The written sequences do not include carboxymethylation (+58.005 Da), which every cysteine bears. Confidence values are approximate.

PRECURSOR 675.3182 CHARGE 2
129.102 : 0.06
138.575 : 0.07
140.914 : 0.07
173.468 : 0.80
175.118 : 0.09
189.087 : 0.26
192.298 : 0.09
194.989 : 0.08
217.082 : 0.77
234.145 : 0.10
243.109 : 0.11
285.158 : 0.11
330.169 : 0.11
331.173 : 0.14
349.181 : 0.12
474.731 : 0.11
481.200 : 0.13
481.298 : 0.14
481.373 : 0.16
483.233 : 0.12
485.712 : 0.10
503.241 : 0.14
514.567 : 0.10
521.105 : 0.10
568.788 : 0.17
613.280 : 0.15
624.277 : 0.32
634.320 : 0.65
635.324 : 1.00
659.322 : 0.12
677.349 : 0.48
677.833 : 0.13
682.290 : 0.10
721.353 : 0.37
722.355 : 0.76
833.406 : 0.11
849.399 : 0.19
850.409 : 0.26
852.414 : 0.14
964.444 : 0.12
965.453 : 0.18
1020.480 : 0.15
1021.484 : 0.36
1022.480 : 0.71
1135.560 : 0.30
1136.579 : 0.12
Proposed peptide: SELGNQSPSTSSR, confident
Modifications: none
Calculated monoisotopic mass: 1348.6219 Da
Matched intensity: 27%
Backbone bonds with an ion: 7 of 12
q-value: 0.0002
From protein: Torsin-1A-interacting protein 1 (TOR1AIP1, Q5JTV8)
Observed mass: 1348.622 Da
Order not fixed by the main ion series: S1-E2, G4-N5, P8-T10
Labelled peaks: y1 at 175.118, y3 at 349.181, y6 at 634.320, y7 at 721.353, y8 at 849.399, y10 at 1020.480, b2 at 217.082, b3 at 330.169, y3-H2O at 331.173, a2 at 189.087, internal LGN at 285.158

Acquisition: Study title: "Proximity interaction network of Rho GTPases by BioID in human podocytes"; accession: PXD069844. Sample from Homo sapiens. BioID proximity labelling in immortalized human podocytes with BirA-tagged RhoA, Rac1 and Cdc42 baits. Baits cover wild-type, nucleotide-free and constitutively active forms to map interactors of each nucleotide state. Conditions of this sample: material: immortalized podocytes, streptavidin pulldown; treatment: BioID bait Rac1; genotype: wild type. The digesting enzyme was trypsin. MS instrument: Orbitrap Fusion.